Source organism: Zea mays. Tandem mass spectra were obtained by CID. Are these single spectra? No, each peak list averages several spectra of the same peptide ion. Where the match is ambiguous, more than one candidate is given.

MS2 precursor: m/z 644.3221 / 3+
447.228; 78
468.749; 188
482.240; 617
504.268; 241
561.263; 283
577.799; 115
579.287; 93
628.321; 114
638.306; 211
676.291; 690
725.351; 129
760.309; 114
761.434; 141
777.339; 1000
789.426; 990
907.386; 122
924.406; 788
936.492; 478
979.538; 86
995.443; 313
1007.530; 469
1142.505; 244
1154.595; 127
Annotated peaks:
m/z 447.228: y4
m/z 561.263: y5
m/z 676.291: y6
m/z 777.339: y7
m/z 924.406: y8
m/z 995.443: y9
m/z 1142.505: y10
m/z 725.351: y13(2+)
m/z 482.240: b4
m/z 579.287: b5
m/z 789.426: b7
m/z 936.492: b8
m/z 468.749: b8(2+)
m/z 1007.530: b9
m/z 504.268: b9(2+)
m/z 1154.595: b10
m/z 577.799: b10(2+)
m/z 628.321: b11(2+)
m/z 760.309: y7-17
m/z 907.386: y8-17
m/z 761.434: a7
m/z 979.538: a9
m/z 638.306: precursor-18(3+)
Putative IDs:
1. NRPNPPIFAFTDNANSR 99%
Modified residues: none; Chemical formula: C84H127N27O26; Backbone bonds with an ion: 9 of 16; Stretches of unproven order: N1-N4, P6-I7, A14-R17